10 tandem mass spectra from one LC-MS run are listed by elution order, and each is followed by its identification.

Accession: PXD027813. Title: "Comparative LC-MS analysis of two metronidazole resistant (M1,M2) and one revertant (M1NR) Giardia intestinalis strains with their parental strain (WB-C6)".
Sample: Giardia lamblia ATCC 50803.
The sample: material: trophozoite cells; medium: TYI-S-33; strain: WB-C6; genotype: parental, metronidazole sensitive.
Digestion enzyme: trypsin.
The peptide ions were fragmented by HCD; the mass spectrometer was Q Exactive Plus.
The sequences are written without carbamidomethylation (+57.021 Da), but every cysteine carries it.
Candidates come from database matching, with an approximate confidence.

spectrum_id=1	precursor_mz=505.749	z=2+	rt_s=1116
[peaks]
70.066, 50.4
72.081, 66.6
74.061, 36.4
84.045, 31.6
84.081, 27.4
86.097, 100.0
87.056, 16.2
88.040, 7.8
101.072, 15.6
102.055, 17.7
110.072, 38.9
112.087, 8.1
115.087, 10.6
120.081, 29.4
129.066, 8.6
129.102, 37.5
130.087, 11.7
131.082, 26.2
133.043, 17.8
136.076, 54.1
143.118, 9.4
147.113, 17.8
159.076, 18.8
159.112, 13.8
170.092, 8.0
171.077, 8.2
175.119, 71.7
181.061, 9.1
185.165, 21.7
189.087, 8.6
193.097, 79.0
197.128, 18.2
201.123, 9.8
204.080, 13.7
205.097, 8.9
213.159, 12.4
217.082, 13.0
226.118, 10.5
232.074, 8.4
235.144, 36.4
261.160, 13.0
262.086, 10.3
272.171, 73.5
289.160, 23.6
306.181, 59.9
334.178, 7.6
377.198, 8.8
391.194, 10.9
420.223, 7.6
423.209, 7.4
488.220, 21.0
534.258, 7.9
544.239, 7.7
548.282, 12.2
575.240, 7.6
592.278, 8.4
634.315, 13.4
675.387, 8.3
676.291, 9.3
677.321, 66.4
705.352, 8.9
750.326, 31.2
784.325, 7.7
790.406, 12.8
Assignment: FGTATTQER
Certainty: fairly high
Monoisotopic mass: 1009.4829 Da | Explained intensity: 17% | From protein: rRNA biogenesis protein RRP5 (GL50803_0014702, A8BS83) | Protein positions: 1823-1831 | Observed mass: 1009.483 Da
Labelled peaks:
ion	m/z
imm. T	74.061
imm. E-18	84.045
imm. Q	101.072
imm. E	102.055
imm. R-17	112.087
imm. F	120.081
y1	175.119
b2	205.097
y8-18(2+)	423.209
y5	634.315
y6	705.352

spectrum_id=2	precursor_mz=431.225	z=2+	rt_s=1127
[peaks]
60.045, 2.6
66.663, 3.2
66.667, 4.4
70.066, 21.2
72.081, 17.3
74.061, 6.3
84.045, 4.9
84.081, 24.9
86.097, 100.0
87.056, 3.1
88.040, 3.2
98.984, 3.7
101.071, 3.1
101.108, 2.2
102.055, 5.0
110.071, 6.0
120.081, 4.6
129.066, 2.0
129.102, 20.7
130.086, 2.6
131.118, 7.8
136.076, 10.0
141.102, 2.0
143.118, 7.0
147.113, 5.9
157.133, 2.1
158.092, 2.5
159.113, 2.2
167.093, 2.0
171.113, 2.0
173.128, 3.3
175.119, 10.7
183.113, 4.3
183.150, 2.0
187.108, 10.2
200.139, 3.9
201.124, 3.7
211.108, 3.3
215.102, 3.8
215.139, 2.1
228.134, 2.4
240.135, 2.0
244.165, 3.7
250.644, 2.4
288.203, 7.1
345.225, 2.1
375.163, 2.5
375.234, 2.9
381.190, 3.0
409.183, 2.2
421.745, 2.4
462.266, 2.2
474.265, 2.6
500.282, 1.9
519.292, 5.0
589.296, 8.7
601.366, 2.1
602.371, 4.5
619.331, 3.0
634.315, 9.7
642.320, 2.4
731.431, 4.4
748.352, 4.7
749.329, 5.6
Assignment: LNDGSSLR
Certainty: high
Monoisotopic mass: 860.4352 Da | Explained intensity: 39% | From protein: Transcription factor (GL50803_0016568, A8BJJ3) | Protein positions: 380-387 | Observed mass: 860.435 Da
Labelled peaks:
ion	m/z
imm. S	60.045
imm. L/I	86.097
imm. N	87.056
imm. D	88.040
y1-17	158.092
y1	175.119
a2	200.139
b2-17	211.108
b2	228.134
y2	288.203
y3	375.234
y4	462.266
y5	519.292
y6	634.315
y7	748.352

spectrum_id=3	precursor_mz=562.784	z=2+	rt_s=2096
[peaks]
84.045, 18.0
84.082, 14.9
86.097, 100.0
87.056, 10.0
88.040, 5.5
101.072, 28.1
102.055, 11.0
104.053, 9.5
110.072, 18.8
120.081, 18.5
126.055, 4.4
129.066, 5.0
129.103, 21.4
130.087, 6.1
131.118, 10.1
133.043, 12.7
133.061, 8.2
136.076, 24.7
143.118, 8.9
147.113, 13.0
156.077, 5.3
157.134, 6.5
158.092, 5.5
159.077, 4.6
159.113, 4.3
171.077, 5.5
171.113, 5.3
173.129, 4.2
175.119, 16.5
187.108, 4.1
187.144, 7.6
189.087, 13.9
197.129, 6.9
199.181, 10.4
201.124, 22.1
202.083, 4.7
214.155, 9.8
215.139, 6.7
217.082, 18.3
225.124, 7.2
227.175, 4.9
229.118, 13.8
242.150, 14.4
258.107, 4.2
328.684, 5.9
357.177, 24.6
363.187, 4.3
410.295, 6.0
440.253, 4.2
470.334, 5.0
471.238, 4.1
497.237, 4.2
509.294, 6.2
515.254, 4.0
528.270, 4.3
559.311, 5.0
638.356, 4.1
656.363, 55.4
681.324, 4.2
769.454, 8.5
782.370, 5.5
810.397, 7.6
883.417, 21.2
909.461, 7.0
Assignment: IQTTTEEFR
Certainty: high
Monoisotopic mass: 1123.5510 Da | Explained intensity: 36% | From protein: Dynein regulatory complex subunit 2 (GL50803_0023357, A8BT62) | Protein positions: 270-278 | Observed mass: 1123.553 Da
Labelled peaks:
ion	m/z
imm. E-18	84.045
imm. L/I	86.097
imm. Q	101.072
imm. E	102.055
imm. F	120.081
y1-17	158.092
y1	175.119
a2	214.155
b2-17	225.124
b2	242.150
y8-18(2+)	497.237
b5-17	528.270
y5	681.324
y6	782.370
y7	883.417
Looks chimeric with: VEQIPPVSEK (2+, m/z 563.31): y1 147.113, b2 229.118, b3 357.177, y3 363.187, y5 559.311, y6 656.363

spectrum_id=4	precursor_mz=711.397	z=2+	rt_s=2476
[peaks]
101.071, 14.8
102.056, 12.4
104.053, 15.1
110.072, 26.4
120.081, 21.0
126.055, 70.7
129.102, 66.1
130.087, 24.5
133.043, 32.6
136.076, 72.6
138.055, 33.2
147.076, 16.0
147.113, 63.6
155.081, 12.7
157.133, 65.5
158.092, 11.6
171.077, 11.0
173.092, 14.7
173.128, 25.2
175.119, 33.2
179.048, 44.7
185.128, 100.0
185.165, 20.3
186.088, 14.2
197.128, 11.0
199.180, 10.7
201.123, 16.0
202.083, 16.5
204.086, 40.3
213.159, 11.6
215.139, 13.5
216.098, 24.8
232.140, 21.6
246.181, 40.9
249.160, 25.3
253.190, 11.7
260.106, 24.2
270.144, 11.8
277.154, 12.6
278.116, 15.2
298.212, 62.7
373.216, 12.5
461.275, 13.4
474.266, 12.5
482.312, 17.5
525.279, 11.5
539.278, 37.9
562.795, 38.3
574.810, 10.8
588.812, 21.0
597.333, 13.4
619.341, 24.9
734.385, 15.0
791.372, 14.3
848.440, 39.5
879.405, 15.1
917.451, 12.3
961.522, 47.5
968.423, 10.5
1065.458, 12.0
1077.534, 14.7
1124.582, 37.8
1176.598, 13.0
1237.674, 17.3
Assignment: ALLYLNHDHVVK
Certainty: high
Monoisotopic mass: 1420.7827 Da | Explained intensity: 55% | From protein: Kinase, NEK (GL50803_0011390, A8BH18) | Protein positions: 60-71 | Observed mass: 1420.779 Da
Labelled peaks:
ion	m/z
imm. H	110.072
y1-18	129.102
y1-17	130.087
imm. Y	136.076
y1	147.113
a2	157.133
b2	185.128
y2	246.181
int(LY-28)	249.160
int(LY)	277.154
b3	298.212
b4	461.275
y4	482.312
b9(2+)	539.278
y9(2+)	562.795
b10(2+)	588.812
y5	597.333
y10(2+)	619.341
y6	734.385
y7	848.440
y8	961.522
b9	1077.534
y9	1124.582
b10	1176.598
y10	1237.674

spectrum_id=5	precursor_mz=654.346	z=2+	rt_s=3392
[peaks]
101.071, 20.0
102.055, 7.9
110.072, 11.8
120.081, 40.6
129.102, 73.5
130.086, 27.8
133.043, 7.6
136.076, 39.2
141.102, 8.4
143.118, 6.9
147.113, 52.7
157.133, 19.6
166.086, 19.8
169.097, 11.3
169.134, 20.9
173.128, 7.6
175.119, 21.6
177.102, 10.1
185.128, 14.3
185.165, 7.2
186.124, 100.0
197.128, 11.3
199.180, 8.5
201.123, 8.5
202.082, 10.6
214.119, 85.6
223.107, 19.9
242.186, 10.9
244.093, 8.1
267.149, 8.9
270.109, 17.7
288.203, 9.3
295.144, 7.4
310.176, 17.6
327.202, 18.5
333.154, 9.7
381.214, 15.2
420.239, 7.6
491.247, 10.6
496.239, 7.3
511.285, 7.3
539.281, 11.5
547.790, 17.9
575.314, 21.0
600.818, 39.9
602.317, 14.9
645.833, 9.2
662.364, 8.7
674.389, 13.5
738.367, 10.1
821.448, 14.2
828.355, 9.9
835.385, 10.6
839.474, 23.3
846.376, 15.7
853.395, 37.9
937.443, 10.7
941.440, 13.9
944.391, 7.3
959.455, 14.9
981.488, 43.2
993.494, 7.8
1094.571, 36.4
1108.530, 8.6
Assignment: NVIKDELDAYK
Certainty: high
Monoisotopic mass: 1306.6769 Da | Explained intensity: 52% | From protein: proline--tRNA ligase (GL50803_0015983, A8BR89) | Protein positions: 439-449 | Observed mass: 1306.677 Da
Labelled peaks:
ion	m/z
imm. E	102.055
y1-18	129.102
y1-17	130.086
imm. Y	136.076
y1	147.113
a2	186.124
b2	214.119
int(IK)	242.186
y2	310.176
b3	327.202
y3	381.214
y8(2+)	491.247
y4	496.239
y9-17(2+)	539.281
y9(2+)	547.790
precursor-17(2+)	645.833
y6	738.367
y7-18	835.385
y7	853.395
y8	981.488
y9	1094.571

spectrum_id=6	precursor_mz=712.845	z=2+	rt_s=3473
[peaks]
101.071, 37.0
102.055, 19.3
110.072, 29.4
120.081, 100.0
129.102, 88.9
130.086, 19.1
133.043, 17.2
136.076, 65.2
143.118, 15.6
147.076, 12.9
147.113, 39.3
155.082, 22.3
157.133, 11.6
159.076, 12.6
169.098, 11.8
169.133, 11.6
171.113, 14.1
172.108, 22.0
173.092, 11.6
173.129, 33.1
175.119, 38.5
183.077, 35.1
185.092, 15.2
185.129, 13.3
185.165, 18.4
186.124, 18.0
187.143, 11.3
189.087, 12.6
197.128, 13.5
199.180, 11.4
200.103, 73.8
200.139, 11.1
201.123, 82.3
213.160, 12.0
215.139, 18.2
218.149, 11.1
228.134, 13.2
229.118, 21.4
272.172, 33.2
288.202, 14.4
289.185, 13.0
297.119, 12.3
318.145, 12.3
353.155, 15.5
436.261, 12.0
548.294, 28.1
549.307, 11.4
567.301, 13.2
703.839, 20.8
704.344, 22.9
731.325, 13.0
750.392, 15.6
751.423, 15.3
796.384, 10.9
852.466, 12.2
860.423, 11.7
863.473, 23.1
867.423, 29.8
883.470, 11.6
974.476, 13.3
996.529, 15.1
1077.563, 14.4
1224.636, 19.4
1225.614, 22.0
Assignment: QANDGSTALMFAAK
Certainty: high
Monoisotopic mass: 1423.6766 Da | Explained intensity: 45% | From protein: Ankyrin repeat protein 1 (GL50803_0014872, A8B7P9) | Protein positions: 904-917 | Observed mass: 1423.675 Da
Labelled peaks:
ion	m/z
a1	101.071
imm. F	120.081
y1-18	129.102
y1-17	130.086
y1	147.113
a2	172.108
b2-17	183.077
b2	200.103
y2-18	200.139
y2-17	201.123
y2	218.149
y3	289.185
b3-17	297.119
y4	436.261
y5	567.301
precursor-18(2+)	703.839
precursor-17(2+)	704.344
y7	751.423
y8	852.466
y10	996.529

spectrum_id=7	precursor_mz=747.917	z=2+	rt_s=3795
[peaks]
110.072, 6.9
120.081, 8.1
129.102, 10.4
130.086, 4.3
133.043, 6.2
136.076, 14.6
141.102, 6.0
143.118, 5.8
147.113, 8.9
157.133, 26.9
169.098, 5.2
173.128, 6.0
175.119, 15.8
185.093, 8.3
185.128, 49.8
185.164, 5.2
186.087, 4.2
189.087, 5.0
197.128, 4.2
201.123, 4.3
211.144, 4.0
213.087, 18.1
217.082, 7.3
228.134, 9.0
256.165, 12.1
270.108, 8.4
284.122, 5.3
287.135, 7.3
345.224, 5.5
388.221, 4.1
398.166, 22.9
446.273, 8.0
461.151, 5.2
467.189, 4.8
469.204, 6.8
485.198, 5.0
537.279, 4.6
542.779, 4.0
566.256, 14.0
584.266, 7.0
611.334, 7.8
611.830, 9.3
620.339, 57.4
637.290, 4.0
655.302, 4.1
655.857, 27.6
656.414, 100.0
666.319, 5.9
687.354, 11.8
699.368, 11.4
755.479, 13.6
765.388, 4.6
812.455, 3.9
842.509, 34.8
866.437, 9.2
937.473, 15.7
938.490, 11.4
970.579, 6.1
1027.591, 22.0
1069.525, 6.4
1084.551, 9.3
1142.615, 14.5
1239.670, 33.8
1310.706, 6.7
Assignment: AIAPDGQSVPITGLR
Certainty: high
Monoisotopic mass: 1493.8202 Da | Explained intensity: 68% | From protein: Enkurin superfamily protein (GL50803_0016996, A0A644FAR5) | Protein positions: 204-218 | Observed mass: 1493.819 Da
Labelled peaks:
ion	m/z
int(AP-28)	141.102
a2	157.133
int(AP)	169.098
y1	175.119
int(PD-28)	185.093
b2	185.128
int(GQ)	186.087
int(VP)	197.128
int(PI)	211.144
int(PD)	213.087
b3	256.165
int(PDG)	270.108
int(APD)	284.122
y3	345.224
int(PDGQ)	398.166
y4	446.273
int(PDGQS)	485.198
int(PDGQSV)	584.266
y12-18(2+)	611.334
y12-17(2+)	611.830
y12(2+)	620.339
y13(2+)	655.857
y6	656.414
y7	755.479
y8	842.509
y10	1027.591
y11	1142.615
y12	1239.670
y13	1310.706

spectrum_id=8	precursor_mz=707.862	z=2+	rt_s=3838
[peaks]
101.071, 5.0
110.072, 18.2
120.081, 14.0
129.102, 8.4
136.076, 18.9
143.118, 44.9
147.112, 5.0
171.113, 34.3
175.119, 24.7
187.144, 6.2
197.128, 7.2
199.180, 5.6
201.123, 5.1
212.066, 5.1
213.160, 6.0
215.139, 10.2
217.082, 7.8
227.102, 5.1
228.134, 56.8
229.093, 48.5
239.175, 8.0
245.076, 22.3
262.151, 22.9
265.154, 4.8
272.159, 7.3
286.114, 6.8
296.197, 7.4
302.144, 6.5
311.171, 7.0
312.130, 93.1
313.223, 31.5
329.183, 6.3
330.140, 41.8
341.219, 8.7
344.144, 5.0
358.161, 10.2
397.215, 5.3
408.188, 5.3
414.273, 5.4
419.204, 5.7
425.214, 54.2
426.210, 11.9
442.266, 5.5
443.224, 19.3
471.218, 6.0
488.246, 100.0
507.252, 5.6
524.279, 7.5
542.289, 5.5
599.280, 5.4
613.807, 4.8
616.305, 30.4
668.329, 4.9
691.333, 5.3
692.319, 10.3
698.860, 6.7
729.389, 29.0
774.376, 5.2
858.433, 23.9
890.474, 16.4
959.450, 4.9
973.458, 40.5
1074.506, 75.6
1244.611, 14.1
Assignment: GLGLTDELQPESR
Certainty: high
Monoisotopic mass: 1413.7100 Da | Explained intensity: 58% | From protein: RuvB-like helicase (GL50803_0017565, A8BU40) | Protein positions: 23-35 | Observed mass: 1413.709 Da
Labelled peaks:
ion	m/z
imm. Q	101.071
a2	143.118
b2	171.113
y1	175.119
int(LT-28)	187.144
int(LT-18)	197.128
int(LT)	215.139
int(TD)	217.082
int(PE)	227.102
b3	228.134
int(DE)	245.076
y2	262.151
int(GLT)	272.159
a4	313.223
b4	341.219
int(DEL)	358.161
a5	414.273
b5	442.266
y4-17	471.218
y4	488.246
y5-17	599.280
y11-18(2+)	613.807
y5	616.305
b7-18	668.329
precursor-18(2+)	698.860
y6	729.389
y7	858.433
y8	973.458
y9	1074.506
y11	1244.611

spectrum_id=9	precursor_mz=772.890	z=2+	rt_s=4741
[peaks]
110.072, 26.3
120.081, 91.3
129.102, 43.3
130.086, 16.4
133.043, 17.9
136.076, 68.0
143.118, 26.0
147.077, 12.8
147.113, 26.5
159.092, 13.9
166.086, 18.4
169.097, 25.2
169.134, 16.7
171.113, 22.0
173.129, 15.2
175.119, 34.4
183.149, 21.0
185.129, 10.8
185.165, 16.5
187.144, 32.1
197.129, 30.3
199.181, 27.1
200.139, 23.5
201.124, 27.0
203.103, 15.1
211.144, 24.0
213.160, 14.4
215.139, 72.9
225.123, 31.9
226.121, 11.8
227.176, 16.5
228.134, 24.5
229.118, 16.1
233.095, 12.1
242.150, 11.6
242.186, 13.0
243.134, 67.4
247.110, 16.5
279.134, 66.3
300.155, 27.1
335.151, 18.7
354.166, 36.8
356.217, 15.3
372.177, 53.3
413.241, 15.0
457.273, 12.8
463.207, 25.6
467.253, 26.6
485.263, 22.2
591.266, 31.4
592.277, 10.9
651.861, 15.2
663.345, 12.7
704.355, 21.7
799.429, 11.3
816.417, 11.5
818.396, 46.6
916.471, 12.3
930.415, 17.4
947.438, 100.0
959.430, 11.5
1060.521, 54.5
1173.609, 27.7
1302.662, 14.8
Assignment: ELELIENLQQCR
Certainty: high
Monoisotopic mass: 1543.7664 Da | Explained intensity: 49% | From protein: Src-associated protein-like protein (GL50803_0015026, A0A644FB10) | Protein positions: 525-536 | Observed mass: 1543.765 Da
Labelled peaks:
ion	m/z
imm. C(cam)	133.043
y1	175.119
int(LI-28)	199.181
int(NL-28)	200.139
a2	215.139
b2-18	225.123
int(LI)	227.176
int(NL)	228.134
int(LQ)	242.150
b2	243.134
y2	335.151
b3-18	354.166
int(LEL)	356.217
b3	372.177
y3	463.207
b4-18	467.253
b4	485.263
y4	591.266
y5	704.355
y6	818.396
y7-17	930.415
y7	947.438
y8	1060.521
y9	1173.609
y10	1302.662

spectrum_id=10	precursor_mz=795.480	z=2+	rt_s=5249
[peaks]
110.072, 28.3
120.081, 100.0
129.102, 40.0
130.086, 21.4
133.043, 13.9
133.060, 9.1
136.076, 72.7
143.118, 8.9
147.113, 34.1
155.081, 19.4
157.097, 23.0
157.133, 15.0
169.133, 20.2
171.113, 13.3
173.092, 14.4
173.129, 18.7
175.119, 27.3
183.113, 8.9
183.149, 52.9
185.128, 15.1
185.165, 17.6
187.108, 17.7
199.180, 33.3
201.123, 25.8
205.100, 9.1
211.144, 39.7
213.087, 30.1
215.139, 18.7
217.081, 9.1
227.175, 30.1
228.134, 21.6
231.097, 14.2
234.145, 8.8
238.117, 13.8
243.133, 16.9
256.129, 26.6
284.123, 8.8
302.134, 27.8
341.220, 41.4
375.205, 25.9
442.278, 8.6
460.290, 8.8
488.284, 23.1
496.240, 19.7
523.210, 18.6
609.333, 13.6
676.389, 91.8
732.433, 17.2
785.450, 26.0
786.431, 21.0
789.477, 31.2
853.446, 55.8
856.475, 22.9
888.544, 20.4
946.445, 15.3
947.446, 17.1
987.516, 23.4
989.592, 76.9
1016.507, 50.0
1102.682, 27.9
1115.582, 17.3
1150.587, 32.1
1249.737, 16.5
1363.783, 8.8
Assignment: ILNFITVIPHGPIR
Certainty: high
Monoisotopic mass: 1588.9453 Da | Explained intensity: 36% | From protein: Aminoacyl-histidine dipeptidase (GL50803_008407, A8BS90) | Protein positions: 336-349 | Observed mass: 1588.945 Da
Labelled peaks:
ion	m/z
imm. H	110.072
imm. F	120.081
y1	175.119
a2	199.180
b2	227.175
b3	341.220
int(LNF)	375.205
y4	442.278
a4	460.290
b4	488.284
y6	676.389
y7	789.477
y8	888.544
y9	989.592
y10	1102.682
y11	1249.737
y12	1363.783